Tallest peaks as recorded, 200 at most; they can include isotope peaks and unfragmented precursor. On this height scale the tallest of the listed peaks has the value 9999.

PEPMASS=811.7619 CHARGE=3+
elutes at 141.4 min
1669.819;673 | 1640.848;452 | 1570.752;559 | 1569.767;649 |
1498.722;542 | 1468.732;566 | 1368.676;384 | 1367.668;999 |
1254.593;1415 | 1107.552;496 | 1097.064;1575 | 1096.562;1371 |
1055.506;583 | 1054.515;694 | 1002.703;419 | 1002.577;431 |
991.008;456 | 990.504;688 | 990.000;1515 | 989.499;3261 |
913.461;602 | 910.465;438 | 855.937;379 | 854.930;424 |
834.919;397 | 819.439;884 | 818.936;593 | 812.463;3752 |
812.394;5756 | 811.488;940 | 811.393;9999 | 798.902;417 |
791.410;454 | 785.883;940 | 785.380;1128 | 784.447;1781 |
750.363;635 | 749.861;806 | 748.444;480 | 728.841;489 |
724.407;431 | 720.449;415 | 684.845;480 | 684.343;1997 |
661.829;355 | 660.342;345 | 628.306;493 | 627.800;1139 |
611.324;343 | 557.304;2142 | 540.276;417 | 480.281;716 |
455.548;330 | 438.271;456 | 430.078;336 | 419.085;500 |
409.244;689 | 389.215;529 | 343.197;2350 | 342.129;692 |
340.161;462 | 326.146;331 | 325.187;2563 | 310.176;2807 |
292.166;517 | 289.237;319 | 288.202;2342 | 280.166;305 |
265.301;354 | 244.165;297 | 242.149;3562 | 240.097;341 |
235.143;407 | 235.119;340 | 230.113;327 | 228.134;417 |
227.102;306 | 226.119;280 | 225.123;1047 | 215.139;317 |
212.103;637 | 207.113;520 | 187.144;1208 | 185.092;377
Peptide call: IQTLPEDKRAEIEADIMAVYK 0.99
Modifications: none; Precursor mass error: +0.7 ppm; Bonds covered: 10 of 20; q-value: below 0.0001; Protein match: Isocitrate dehydrogenase [NADP] (icd, Q8KFH5); Protein's organism: Chlorobaculum tepidum; Neutral mass: 2432.264 Da; Residues the ladder does not order: I1-Q2, P5-D7, K8-E13, A14-D15, Y20-K21
Labelled peaks:
ion	m/z
y(2) +YK	310.176
y(3) +V	409.244
y(4) +A	480.281
y(5) +M	611.324
y(6) +I	724.407
y(8) +AD	910.465
y(14)^2	818.936
y(17)^2 +PED	989.499
y(19)^2 +TL	1096.562
b(2) +IQ	242.149
b(3) +T	343.197
y(2)-H2O	292.166
b(2)-NH3	225.123
b(3)-H2O	325.187
b(4)-H2O	438.271
int(PED)	342.129
y(14)^2 isotope	819.439
y(17)^2 isotope	990.000
y(17)^2 2nd isotope	990.504
y(17)^2 3rd isotope	991.008
y(19)^2 isotope	1097.064

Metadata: The origin of the sample is Chlorobaculum tepidum TLS. The sample: material: whole cell lysate; time: 40 hours post incubation. Protease for the digest: trypsin. Frag. method: HCD.